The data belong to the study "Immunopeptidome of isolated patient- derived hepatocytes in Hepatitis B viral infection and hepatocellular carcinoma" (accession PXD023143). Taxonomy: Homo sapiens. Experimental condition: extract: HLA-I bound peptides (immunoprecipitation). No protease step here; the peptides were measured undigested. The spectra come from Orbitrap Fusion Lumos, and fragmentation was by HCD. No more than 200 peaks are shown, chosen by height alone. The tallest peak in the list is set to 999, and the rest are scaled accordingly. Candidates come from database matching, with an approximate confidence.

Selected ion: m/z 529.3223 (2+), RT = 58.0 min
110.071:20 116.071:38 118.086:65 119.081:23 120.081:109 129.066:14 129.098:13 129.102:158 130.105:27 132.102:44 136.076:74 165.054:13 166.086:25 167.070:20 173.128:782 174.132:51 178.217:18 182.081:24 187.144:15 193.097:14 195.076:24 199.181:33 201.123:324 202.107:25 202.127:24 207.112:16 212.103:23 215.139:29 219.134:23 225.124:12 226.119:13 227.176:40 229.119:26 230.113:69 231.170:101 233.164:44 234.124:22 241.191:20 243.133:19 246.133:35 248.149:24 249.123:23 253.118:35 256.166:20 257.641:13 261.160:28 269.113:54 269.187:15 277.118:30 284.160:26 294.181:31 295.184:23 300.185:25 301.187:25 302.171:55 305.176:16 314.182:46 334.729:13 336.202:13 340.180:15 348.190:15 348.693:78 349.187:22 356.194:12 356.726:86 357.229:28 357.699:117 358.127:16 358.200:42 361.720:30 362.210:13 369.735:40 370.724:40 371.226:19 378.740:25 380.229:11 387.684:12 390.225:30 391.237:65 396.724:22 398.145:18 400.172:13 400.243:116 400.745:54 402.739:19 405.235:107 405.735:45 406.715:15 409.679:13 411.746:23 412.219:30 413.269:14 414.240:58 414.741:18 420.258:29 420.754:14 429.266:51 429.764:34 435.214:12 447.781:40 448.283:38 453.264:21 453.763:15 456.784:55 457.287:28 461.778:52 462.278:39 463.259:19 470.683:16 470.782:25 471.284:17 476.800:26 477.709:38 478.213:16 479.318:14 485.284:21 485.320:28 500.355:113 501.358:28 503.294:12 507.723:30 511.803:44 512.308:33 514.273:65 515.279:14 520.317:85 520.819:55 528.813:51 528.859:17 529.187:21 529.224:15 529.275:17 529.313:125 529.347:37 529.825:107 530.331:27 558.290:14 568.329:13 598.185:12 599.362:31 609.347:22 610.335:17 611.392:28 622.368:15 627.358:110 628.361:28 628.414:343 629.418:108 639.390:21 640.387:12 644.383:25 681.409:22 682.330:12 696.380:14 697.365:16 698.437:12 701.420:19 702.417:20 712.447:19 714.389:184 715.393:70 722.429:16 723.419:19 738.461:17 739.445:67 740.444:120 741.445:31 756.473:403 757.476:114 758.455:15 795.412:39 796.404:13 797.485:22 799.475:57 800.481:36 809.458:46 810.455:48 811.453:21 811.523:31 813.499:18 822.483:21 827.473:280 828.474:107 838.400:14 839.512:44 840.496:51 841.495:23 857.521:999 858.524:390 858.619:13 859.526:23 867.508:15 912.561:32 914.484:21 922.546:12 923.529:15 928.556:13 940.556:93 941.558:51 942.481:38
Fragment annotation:
118.086  y1
231.170  y2
500.355  y4
628.414  y5
756.473  y6
378.740  y6 2+
857.521  y7
429.266  y7 2+
201.123  b2
302.171  b3
558.290  b5
714.389  b6
357.699  b6 2+
827.473  b7
414.240  b7 2+
940.556  b8
470.782  b8 2+
611.392  y5-NH3
739.445  y6-NH3
839.512  y7-H2O
840.496  y7-NH3
420.258  y7-H2O 2+
420.754  y7-NH3 2+
476.800  y8-H2O 2+
284.160  b3-H2O
412.219  b4-H2O
696.380  b6-H2O
697.365  b6-NH3
348.693  b6-H2O 2+
349.187  b6-NH3 2+
809.458  b7-H2O
405.235  b7-H2O 2+
922.546  b8-H2O
923.529  b8-NH3
461.778  b8-H2O 2+
173.128  a2
799.475  a7
912.561  a8
520.317  precursor-H2O 2+
187.144  int(LT-CO)
199.181  int(LL-CO)
212.103  int(TQ-H2O)
215.139  int(LT)
227.176  int(LL)
230.113  int(TQ)
514.273  int(TQQR)
174.132  a2 isotope
202.127  b2 isotope
358.200  b6 2+ isotope
405.735  b7-H2O 2+ isotope
414.741  b7 2+ isotope
429.764  y7 2+ isotope
462.278  b8-H2O 2+ isotope
471.284  b8 2+ isotope
501.358  y4 isotope
515.279  int(TQQR) isotope
520.819  precursor-H2O 2+ isotope
629.418  y5 isotope
715.393  b6 isotope
757.476  y6 isotope
800.481  a7 isotope
828.474  b7 isotope
841.495  y7-NH3 isotope
858.524  y7 isotope
859.526  y7 2nd isotope
941.558  b8 isotope
Peptide: SLTQQRLLV
Confidence in the match: 0.99
Modified residues: none; Molecular formula: C46H84N14O14; Calculated monoisotopic mass: 1056.6291 Da; Precursor error: +0.9 ppm; Bond coverage: 7 of 8; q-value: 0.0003; Organism: Homo sapiens; Neutral mass: 1056.630 Da; Order not shown by the fragments: S1-L2